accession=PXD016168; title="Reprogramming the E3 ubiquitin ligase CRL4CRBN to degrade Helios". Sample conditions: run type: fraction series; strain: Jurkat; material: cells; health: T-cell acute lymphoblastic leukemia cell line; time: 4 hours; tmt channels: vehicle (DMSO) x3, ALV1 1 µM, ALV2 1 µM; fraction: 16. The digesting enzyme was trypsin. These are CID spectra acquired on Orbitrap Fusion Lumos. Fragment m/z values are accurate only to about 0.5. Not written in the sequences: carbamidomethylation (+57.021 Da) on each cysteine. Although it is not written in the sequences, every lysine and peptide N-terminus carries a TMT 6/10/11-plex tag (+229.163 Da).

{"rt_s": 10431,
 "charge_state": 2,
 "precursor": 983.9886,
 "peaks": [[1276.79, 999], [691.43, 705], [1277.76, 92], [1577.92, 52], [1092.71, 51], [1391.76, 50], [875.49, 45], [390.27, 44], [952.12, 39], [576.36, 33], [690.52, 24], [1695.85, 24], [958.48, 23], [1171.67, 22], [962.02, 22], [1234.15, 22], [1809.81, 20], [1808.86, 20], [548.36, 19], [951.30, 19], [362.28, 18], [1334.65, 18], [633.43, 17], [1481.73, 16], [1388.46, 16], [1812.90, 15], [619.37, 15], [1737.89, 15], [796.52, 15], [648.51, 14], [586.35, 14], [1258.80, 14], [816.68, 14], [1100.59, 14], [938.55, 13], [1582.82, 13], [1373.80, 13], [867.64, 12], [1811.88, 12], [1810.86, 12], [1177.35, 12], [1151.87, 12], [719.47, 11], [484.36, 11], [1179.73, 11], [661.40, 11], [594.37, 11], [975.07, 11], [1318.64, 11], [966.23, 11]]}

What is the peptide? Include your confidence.
CWDPSPQAYFTLPR
Est. probability: 99%

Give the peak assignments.
390.27 -> b1, 576.36 -> b2, 633.43 -> y5, 691.43 -> b3, 796.52 -> y6, 875.49 -> b5, 1092.71 -> y9, 1100.59 -> b7, 1171.67 -> b8, 1276.79 -> y11, 1277.76 -> y11 isotope, 1334.65 -> b9, 1391.76 -> y12, 1481.73 -> b10, 1577.92 -> y13, 1582.82 -> b11, 1695.85 -> b12

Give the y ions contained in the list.
y5, y6, y9, y11, y12 and y13.

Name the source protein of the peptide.
Segment polarity protein dishevelled homolog DVL-2 (DVL2, O14641), residues 354 to 367.